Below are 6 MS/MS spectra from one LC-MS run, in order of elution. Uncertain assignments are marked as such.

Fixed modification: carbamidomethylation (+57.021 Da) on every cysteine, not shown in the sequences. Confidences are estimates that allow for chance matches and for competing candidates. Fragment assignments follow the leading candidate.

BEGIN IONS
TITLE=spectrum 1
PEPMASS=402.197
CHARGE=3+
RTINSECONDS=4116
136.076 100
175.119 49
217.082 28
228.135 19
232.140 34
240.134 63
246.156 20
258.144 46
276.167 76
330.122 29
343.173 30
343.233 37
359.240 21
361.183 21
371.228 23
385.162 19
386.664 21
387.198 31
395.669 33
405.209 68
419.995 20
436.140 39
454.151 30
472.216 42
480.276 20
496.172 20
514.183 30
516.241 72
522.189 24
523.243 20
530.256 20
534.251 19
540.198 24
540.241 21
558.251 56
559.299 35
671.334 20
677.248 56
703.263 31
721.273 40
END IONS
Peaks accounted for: -
Ranked matches: no reliable match

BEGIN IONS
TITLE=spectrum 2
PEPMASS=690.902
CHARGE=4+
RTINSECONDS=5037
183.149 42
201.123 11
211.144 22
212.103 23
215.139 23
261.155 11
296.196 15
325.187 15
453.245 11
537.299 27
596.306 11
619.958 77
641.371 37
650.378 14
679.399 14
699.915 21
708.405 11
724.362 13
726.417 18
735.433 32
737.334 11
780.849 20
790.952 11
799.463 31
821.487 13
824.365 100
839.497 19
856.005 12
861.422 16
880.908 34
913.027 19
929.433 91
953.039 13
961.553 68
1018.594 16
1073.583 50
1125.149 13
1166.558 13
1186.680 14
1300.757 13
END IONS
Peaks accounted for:
1073.583: y9
537.299: y9++
1186.680: y10 +L
650.378: y11++ +L
699.915: y12++ +V
735.433: y13++ +A
799.463: y14++ +Q
856.005: y15++ +I
913.027: y16++ +N
961.553: y17++ +P
641.371: y17+++
201.123: b2 +VT
726.417: b8
839.497: b9 +L
790.952: y14-NH3++
953.039: y17-NH3++
296.196: b3-H2O
708.405: b8-H2O
821.487: b9-H2O
183.149: internal LP-CO
211.144: internal LP
212.103: internal PN
215.139: internal TI
325.187: internal LPN
453.245: internal PNIQ
Ranked matches:
- VTIAQGGVLPNIQAVLLPKKTE(-18.01)SHHK, probability 15%
- VTIAQGGVLPNIQAVLLPKKTES(-18.01)HHK, probability 10%
- VTIAQGGVLPNIQAVLLPKKT(-18.01)ESHHK, probability 10%
The doubt is over which residue is modified.

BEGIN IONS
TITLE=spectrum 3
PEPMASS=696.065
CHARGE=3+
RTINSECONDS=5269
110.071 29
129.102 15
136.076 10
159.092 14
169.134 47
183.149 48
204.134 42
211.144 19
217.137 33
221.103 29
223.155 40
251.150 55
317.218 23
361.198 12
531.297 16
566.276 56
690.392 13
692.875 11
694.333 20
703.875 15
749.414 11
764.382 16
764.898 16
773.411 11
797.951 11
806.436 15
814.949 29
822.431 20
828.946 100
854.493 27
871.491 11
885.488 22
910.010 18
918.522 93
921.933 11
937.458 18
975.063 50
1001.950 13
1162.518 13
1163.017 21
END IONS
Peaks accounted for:
204.134: y2 +GK
317.218: y3 +L
797.951: y14++
854.493: y15++ +L
918.522: y16++ +Q
975.063: y17++ +L
251.150: b2 +HL
531.297: b9++
764.898: b13++
828.946: b14++ +K
885.488: b15++ +L
129.102: y1-H2O
910.010: y16-NH3++
361.198: b3-H2O
223.155: a2
690.392: prec-NH3+++
110.071: imm(H)
Ranked matches:
- HLQLAIRNDE(-18.01)ELNKLLGK, probability 45%
- HLQLAIRNDEE(-18.01)LNKLLGK, probability 45%
The doubt is over which residue is modified.

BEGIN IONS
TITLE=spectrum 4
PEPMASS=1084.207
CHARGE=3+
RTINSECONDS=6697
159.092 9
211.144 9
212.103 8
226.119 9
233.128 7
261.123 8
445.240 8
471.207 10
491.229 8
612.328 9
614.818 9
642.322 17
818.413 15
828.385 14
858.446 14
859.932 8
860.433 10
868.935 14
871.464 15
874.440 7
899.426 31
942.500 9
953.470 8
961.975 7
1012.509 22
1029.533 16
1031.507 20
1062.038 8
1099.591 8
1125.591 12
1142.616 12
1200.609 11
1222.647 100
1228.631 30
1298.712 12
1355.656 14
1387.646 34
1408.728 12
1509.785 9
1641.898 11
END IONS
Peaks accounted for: -
Ranked matches: none found

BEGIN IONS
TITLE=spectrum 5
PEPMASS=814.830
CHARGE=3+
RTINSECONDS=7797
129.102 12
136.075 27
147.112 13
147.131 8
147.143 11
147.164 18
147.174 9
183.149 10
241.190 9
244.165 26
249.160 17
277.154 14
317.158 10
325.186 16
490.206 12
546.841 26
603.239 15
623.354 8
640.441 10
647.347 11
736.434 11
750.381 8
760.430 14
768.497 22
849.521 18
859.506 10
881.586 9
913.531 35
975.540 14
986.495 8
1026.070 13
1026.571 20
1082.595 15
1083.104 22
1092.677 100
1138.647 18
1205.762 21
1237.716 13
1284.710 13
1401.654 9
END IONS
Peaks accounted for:
147.112: y1 +K
244.165: y2 +P
640.441: y6
768.497: y7 +Q
881.586: y8 +I
1092.677: y10 +PN
546.841: y10++
1205.762: y11 +L
1138.647: b11
1237.716: b12 +V
129.102: y1-H2O
325.186: internal LPN
623.354: internal PNIQAV
Ranked matches:
- LLGK(+100.02)VTIAQGGVLPNIQAVLLPK, probability 25%

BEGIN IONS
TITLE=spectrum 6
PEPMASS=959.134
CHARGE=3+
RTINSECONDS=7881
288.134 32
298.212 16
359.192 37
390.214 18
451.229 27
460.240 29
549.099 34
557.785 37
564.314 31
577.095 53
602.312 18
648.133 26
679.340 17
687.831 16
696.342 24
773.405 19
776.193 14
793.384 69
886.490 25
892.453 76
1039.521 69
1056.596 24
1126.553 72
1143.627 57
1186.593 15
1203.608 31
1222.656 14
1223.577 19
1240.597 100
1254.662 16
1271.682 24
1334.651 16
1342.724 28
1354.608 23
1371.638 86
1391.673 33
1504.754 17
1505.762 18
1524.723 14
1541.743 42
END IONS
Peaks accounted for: -
Ranked matches: not identified

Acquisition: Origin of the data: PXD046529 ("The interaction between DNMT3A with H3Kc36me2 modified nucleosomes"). Sample source (organism): Homo sapiens. Cross-linking mass spectrometry of recombinant DNMT3A1 (residues 1-427) bound to H3Kc36me2-modified nucleosomes, to map the interfaces between the methyltransferase and the nucleosome. All runs come from one cross-linked complex and are repeat injections or replicates, with no condition groups. The sample: material: recombinant DNMT3A1 (1-427) in complex with H3Kc36me2 nucleosomes; treatment: EDC/sulfo-NHS cross-linking; extract: gel bands above DNMT3A1 1-427, tryptic digest. Proteins were cut into peptides with trypsin. MS/MS acquired on Orbitrap Fusion Lumos.